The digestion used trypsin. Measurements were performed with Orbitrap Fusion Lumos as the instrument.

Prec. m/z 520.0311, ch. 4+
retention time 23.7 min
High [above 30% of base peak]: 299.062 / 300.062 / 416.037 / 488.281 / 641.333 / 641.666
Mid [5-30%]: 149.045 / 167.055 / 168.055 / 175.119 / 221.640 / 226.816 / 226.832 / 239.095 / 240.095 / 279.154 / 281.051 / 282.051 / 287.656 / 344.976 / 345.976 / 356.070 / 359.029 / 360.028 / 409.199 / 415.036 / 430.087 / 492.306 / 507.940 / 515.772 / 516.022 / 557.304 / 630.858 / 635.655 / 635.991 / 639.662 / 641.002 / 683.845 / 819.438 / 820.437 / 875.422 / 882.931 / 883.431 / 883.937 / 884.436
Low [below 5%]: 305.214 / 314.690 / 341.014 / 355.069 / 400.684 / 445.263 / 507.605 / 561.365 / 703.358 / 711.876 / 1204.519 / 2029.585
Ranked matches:
* [TMTpro]-HDVK[TMTpro]GDNEENRR - good, 90%
Formula: C73[13C]14H143N25[15N]4O29 | Theoretical neutral mass: 2076.0958 Da | Backbone bonds with an ion: 7 of 11 | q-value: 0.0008 | Neutral mass: 2076.095 Da | Order taken from the database: V3-D6, N10-R11
Fragment annotation:
y1 175.12
b1++ 221.64
b2++ 279.15
y4++ 287.66
whole tag 305.21
y6-NH3++ 400.68
y6++ 409.20
y3 445.26
y10+++ 507.61
y10+++ 13C 507.94
prec-NH3++++ 515.77
prec-NH3++++ 13C 516.02
b2 557.30
b6++ 630.86
y5 703.36